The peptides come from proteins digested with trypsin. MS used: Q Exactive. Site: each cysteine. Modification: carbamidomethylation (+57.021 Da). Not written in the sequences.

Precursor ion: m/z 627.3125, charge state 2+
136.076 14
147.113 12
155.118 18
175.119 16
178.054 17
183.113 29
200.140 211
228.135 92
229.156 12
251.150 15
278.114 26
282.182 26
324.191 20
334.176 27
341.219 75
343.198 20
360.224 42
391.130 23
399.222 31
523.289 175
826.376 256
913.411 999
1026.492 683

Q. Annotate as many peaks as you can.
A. Imm-Y = 136.076; y1 = 147.113; a2 = 200.140; b2 = 228.135; y2-NH3 = 229.156; YN internal = 278.114; b3-NH3 = 324.191; b3 = 341.219; y3-NH3 = 343.198; y3 = 360.224; SGMD internal = 391.130; y4 = 523.289; y7 = 826.376; y8 = 913.411; y9 = 1026.492

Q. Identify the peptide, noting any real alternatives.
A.
- NLLSGMDYNVK (0.99)

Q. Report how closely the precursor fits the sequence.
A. m/z calculated: 627.3134. Resulting error: -1.4 ppm.

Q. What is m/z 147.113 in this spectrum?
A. The annotation at m/z 147.113 is y1, which stands for the last residue (K), charge 1+.

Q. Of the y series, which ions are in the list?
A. y1, y3, y4, y7, y8 and y9.

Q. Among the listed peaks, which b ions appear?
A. b2 and b3.